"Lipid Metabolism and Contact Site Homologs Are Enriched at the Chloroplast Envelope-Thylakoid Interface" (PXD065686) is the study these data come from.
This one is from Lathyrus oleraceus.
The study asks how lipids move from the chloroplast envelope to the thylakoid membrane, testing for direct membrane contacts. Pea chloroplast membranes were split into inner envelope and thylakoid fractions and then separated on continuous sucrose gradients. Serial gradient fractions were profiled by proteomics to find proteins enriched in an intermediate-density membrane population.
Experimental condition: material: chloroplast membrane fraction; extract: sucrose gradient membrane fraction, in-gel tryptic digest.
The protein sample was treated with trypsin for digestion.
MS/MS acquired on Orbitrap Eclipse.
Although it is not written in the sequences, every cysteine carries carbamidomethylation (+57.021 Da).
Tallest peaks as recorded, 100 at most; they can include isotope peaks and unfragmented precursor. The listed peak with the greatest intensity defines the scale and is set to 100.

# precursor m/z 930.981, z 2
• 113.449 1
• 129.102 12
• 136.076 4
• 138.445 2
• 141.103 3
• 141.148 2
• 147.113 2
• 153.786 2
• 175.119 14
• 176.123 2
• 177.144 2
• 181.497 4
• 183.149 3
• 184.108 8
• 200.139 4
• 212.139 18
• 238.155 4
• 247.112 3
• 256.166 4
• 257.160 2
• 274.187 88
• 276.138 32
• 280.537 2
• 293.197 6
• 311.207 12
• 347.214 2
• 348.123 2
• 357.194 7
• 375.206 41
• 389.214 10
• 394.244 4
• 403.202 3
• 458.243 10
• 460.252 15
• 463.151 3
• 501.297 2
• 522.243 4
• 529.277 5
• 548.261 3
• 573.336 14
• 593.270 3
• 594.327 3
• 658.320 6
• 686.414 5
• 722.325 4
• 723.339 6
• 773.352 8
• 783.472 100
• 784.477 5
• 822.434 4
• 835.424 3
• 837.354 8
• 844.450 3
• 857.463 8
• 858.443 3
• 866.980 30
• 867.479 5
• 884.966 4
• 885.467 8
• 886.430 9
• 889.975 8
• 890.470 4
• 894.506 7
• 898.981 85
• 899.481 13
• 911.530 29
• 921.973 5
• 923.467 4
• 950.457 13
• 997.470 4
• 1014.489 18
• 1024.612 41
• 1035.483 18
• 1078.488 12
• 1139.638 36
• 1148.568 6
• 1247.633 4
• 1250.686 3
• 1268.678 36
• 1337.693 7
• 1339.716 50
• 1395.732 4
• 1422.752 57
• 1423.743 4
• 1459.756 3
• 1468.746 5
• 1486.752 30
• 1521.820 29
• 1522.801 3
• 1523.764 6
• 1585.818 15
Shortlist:
1. M[+15.9949]KVM[+15.9949]AEDLQPLLADVR, probability 0.99
Modifications: oxidation on M1 and oxidation on M4
Elemental formula: C79H137N21O26S2
Bond coverage: 15 of 15
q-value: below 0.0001
Protein's organism: Pisum sativum
Neutral mass: 1859.947 Da
Ion assignments:
m/z 783.47: y7
m/z 274.19: y2
m/z 898.98: precursor-CH4SO^2
m/z 1422.75: y13-CH4SO
m/z 1339.72: y12
m/z 375.21: b3
m/z 1024.61: y9
m/z 1139.64: y10
m/z 1268.68: y11
m/z 276.14: b2
m/z 1486.75: y13
m/z 911.53: y8
m/z 1521.82: y14-CH4SO
m/z 212.14: b2-CH4SO
m/z 1014.49: b9-CH4SO
m/z 1585.82: y14
m/z 460.25: y4
m/z 573.34: y5
m/z 175.12: y1
m/z 899.48: precursor-CH4SO^2 isotope
m/z 1078.49: b9
m/z 311.21: b3-CH4SO
m/z 458.24: b4-CH4SO
m/z 389.21: y3
m/z 886.43: b8-CH4SO
m/z 857.46: y15^2
m/z 773.35: b7-CH4SO
m/z 837.35: b7
m/z 894.51: y8-NH3
m/z 357.19: b3-H2O
m/z 658.32: b6-CH4SO
m/z 784.48: y7 isotope
m/z 686.41: y6
m/z 529.28: b5-CH4SO
m/z 1468.75: y13-H2O
m/z 921.97: precursor-H2O^2
m/z 722.33: b6
m/z 522.24: b4
m/z 1250.69: y11-H2O
m/z 593.27: b5
m/z 247.11: internal-VM[+15.9949]
m/z 463.15: internal-M[+15.9949]AED
m/z 348.12: internal-M[+15.9949]AE
m/z 347.21: a3
m/z 257.16: y2-NH3
m/z 176.12: y1 isotope